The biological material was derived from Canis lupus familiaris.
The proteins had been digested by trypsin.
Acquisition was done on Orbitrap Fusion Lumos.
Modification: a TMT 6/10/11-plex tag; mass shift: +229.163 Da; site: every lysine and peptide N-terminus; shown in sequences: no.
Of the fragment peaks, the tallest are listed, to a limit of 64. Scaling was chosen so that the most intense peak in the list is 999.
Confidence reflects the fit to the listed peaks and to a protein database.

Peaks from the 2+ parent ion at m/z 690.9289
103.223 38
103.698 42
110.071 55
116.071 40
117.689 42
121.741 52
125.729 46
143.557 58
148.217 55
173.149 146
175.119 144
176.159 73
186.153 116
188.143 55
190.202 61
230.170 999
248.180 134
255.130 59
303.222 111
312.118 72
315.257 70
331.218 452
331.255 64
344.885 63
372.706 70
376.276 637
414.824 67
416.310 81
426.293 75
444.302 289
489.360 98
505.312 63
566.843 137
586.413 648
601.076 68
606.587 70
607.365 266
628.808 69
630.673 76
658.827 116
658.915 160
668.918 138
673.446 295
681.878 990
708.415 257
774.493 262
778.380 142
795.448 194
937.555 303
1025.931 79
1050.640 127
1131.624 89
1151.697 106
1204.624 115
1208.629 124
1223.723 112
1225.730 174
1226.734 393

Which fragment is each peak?
230.170 (cleaved tag) | 303.222 (a1) | 331.218 (b1) | 376.276 (y1) | 416.310 (a2) | 426.293 (b2-H2O) | 444.302 (b2) | 489.360 (y2) | 586.413 (y3) | 607.365 (b3) | 673.446 (y4) | 708.415 (b4) | 774.493 (y5) | 795.448 (b5) | 937.555 (y6) | 1050.640 (y7)

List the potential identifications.
TIYTSPIK
Confidence: 99%